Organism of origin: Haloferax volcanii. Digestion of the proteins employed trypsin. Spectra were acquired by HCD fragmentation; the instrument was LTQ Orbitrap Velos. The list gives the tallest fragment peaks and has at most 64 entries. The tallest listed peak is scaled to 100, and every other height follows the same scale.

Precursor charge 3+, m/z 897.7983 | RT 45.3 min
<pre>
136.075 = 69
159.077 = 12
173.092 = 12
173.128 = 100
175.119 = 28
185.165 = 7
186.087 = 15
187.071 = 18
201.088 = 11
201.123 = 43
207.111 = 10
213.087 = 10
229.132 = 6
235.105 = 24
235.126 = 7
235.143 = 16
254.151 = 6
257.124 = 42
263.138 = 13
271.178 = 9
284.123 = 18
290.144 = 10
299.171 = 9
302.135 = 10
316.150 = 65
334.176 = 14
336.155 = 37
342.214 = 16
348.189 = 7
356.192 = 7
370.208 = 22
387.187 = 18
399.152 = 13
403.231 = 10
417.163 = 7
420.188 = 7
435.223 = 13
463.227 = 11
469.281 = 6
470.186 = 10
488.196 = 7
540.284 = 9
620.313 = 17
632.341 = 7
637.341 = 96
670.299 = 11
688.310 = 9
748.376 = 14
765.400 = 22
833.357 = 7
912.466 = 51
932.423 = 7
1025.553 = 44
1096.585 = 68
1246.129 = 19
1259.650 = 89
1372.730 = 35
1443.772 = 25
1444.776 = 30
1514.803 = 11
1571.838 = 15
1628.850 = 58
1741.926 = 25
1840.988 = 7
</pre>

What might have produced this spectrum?
SLDAETAYVIGGAAIYALFQPHLDR
Reliability: confident, 99%
Alternatives: none found

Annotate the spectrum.
175.119 -> y_1; 290.144 -> y_2; 403.231 -> y_3; 540.284 -> y_4; 637.341 -> y_5; 765.400 -> y_6; 912.466 -> y_7; 1025.553 -> y_8; 1096.585 -> y_9; 1259.650 -> y_10; 1372.730 -> y_11; 1443.772 -> y_12; 1514.803 -> y_13; 1571.838 -> y_14; 1628.850 -> y_15; 1741.926 -> y_16; 1840.988 -> y_17; 1246.129 -> y_23²⁺; 201.123 -> b_2; 316.150 -> b_3; 387.187 -> b_4; 688.310 -> b_7; 620.313 -> y_5-NH3; 748.376 -> y_6-NH3; 670.299 -> b_7-H2O; 833.357 -> b_8-H2O; 932.423 -> b_9-H2O; 173.128 -> a_2; 159.077 -> int. DA-CO; 173.092 -> int. TA; 186.087 -> int. GGA; 187.071 -> int. DA; 201.088 -> int. AE; 207.111 -> int. AY-CO; 235.105 -> int. AY; 235.143 -> int. YV-CO; 257.124 -> int. GGAA; 263.138 -> int. YV; 284.123 -> int. AET-H2O; 299.171 -> int. IGGA; 302.135 -> int. AET; 334.176 -> int. AYV; 336.155 -> int. TAY; 348.189 -> int. AIY; 417.163 -> int. DAET; 435.223 -> int. TAYV; 463.227 -> int. PHLD; 136.075 -> imm. Y; 1444.776 -> y_12 isotope

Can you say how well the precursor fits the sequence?
Theoretical m/z = 897.7974, thus error = +1.0 ppm.

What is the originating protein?
Dihydrofolate reductase HdrA (hdrA, P15093), residues 91 to 115.

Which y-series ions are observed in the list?
y1, y2, y3, y4, y5, y6, y7, y8, y9, y10, y11, y12, y13, y14, y15, y16, y17 and y23.

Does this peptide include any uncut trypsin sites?
Missed sites: 0.